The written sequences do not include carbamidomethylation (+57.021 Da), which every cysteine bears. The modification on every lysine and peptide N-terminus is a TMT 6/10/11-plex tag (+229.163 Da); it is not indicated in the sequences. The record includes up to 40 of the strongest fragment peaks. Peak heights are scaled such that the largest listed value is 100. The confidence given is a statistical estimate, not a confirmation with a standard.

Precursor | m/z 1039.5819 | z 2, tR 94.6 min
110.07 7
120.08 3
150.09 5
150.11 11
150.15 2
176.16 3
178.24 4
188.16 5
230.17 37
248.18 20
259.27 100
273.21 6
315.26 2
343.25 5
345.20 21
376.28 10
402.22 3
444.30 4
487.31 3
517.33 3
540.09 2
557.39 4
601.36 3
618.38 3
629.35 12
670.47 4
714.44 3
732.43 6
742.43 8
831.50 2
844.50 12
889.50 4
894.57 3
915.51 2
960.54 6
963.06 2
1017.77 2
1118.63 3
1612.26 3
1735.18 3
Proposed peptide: N[Deamidated]GLNIFAWTVNNQK [0.99]
Elemental formula: C89[13C]8H150N22[15N]2O26; Bonds covered: 10 of 13; Protein match: Putative glycerophosphodiester phosphodiesterase YhdW (yhdW, O07592); Location: 200-213; Measured neutral mass: 2077.149 Da
Matched peaks:
y1 376.28
y3 618.38
y4 732.43
y5 831.50
y7 1118.63
b1 345.20
b2 402.22
b4 629.35
b5 742.43
b6 889.50
b7 960.54
y3-NH3 601.36
y6-NH3 915.51
a3 487.31
a5 714.44
immonium F 120.08
whole tag 230.17

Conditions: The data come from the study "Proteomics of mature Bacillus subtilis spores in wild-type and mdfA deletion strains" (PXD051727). Origin (species): Bacillus subtilis PY79. Conditions of this sample: strain: PY79; material: mature spores; extract: high pH reversed-phase peptide fraction; fraction: 7. The peptides result from digestion with trypsin. Spectrometer: Orbitrap Fusion.